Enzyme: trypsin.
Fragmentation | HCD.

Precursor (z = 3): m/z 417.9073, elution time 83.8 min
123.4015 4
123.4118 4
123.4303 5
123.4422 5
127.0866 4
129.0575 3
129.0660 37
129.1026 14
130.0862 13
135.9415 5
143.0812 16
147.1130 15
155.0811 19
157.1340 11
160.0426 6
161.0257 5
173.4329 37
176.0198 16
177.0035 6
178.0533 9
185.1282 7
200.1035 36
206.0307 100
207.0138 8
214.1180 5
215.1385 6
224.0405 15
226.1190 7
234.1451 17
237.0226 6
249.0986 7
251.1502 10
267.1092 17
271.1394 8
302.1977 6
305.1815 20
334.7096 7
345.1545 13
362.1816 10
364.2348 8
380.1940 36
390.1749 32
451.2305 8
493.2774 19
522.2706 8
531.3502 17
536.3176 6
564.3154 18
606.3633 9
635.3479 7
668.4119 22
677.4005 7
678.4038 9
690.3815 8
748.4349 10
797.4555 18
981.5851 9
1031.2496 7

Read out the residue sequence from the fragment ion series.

For precursor m/z 417.9073 and charge 3+: neutral mass 1250.700 Da.

We read the y series from the C-terminus, starting from water plus a proton (19.018):
y1 147.1130: +128.0952 = K
y2 234.1451: +87.0321 = S
y3 305.1815: +71.0364 = A
y5 531.3502: +226.1687 = perhaps L/I + L/I
y6 668.4119: +137.0617 = H
y7 797.4555: +129.0436 = E
y9 981.5851: +184.1296 = a mass that would fit A + L/I
The gap from the last y ion to the whole peptide (MH+) is 270.12, which corresponds to a gap (residues unknown)

b series | from N-terminus | start H+ (1.007):
b? 129.0660: +128.0587 = a mass that would fit Q, or A + G
b? 200.1035: +71.0375 = A
b? 271.1394: +71.0359 = A

Sequence with mass gaps: (128.0587 Da)AA(184.1296 Da)EH(226.1687 Da)ASK.

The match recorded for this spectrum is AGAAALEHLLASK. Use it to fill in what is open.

128.0587 = AG (calculated 128.059)
184.1296 = AL (calculated 184.121)
226.1687 = LL (calculated 226.168)
The whole peptide comes to 1250.698 Da, against 1250.700 measured.

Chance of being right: 99%
Ions assigned: 129.0660: b2 | 129.1026: y1-H2O | 130.0862: y1-NH3 | 147.1130: y1 | 200.1035: b3 | 214.1180: int AAA | 234.1451: y2 | 271.1394: b4 | 305.1815: y3 | 334.7096: y6^2 | 362.1816: int LEH-H2O | 364.2348: int HLL | 380.1940: int LEH | 451.2305: int ALEH | 493.2774: int LEHL | 531.3502: y5 | 668.4119: y6 | 797.4555: y7 | 981.5851: y9